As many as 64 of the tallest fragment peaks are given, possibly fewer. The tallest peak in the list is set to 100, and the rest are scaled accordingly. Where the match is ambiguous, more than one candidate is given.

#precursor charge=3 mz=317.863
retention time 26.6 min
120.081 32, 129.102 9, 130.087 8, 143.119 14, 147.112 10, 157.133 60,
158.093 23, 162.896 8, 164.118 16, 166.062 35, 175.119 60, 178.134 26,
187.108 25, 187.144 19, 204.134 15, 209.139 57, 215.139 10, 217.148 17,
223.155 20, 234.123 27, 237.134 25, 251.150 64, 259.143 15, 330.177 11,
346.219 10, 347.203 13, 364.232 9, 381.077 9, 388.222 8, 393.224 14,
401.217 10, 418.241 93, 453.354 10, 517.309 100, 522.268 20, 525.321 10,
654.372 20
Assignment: ALLHVAATR
Confidence: confident
Elemental formula: C42H74N14O11 | Monoisotopic mass: 950.5661 Da | Cleavages seen: 5 of 8 | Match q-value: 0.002 | Protein match: DNA 3'-5' helicase (PMI2477, B4EWU4) | Taxon: Proteus mirabilis | Neutral mass: 950.567 Da | Order not shown by the fragments: A1-L3, A7-T8
Assigned peaks:
ion	m/z
a2	157.133
y1-NH3	158.093
y1	175.119
internal-HV-CO	209.139
internal-LH-CO	223.155
internal-HV	237.134
internal-LH	251.150
y2-NH3	259.143
y3-NH3	330.177
y3	347.203
internal-LLH	364.232
y4-NH3	401.217
y4	418.241
y5	517.309
y6	654.372

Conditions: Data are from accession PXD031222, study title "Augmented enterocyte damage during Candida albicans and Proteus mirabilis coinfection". Species listed for the study: Candida albicans and Proteus mirabilis HI4320. Recorded for this sample: strain: HI4320; medium: KBM cell culture medium; treatment: none (unconditioned medium); time: 5 h. Cleaved with trypsin. What were the spectra measured on? Q Exactive HF.